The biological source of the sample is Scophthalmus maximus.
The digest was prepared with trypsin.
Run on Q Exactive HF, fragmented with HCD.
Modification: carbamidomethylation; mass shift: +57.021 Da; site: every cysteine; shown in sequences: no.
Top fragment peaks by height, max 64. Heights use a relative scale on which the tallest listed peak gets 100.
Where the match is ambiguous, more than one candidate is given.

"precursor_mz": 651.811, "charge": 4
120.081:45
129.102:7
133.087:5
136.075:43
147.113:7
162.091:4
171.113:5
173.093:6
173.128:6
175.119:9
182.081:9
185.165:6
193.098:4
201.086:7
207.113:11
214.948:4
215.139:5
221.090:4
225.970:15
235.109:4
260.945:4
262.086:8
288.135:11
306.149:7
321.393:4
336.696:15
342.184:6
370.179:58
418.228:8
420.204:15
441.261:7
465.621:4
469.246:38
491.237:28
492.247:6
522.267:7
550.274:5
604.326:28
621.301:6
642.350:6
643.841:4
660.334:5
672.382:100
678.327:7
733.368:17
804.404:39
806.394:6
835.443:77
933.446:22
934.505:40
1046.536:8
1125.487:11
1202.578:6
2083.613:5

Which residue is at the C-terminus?
That is arginine (R).

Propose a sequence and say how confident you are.
FSAMLAGYQNTINM(+15.99)LEAELANMR
Posterior probability: 98%
Alternatives: none found

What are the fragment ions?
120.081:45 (imm F)
129.102:7 (unknown)
133.087:5 (unknown)
136.075:43 (imm Y)
147.113:7 (unknown)
162.091:4 (unknown)
171.113:5 (unknown)
173.093:6 (unknown)
173.128:6 (unknown)
175.119:9 (y1+)
182.081:9 (unknown)
185.165:6 (unknown)
193.098:4 (unknown)
201.086:7 (unknown)
207.113:11 (a2+)
214.948:4 (unknown)
215.139:5 (unknown)
221.090:4 (unknown)
225.970:15 (unknown)
235.109:4 (b2+)
260.945:4 (unknown)
262.086:8 (unknown)
288.135:11 (b3-H2O+)
306.149:7 (b3+)
321.393:4 (unknown)
336.696:15 (unknown)
342.184:6 (unknown)
370.179:58 (unknown)
418.228:8 (unknown)
420.204:15 (y3+)
441.261:7 (unknown)
465.621:4 (unknown)
469.246:38 (unknown)
491.237:28 (y4+)
492.247:6 (unknown)
522.267:7 (unknown)
550.274:5 (b5+)
604.326:28 (y5+)
621.301:6 (b6+)
642.350:6 (unknown)
643.841:4 (unknown)
660.334:5 (unknown)
672.382:100 (unknown)
678.327:7 (b7+)
733.368:17 (y6+)
804.404:39 (y7+)
806.394:6 (unknown)
835.443:77 (unknown)
933.446:22 (y8+)
934.505:40 (unknown)
1046.536:8 (y9+)
1125.487:11 (unknown)
1202.578:6 (unknown)
2083.613:5 (unknown)

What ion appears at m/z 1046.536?
You are looking at y9+ at m/z 1046.536, which corresponds to the last 9 residues (LEAELANMR), charge 1+.

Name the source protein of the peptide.
Putative keratin type I cytoskeletal 14-like (SMAX5B_001895, A0A2U9BRX5), residues 686 to 708; the same sequence is also encoded elsewhere (other genes: 1).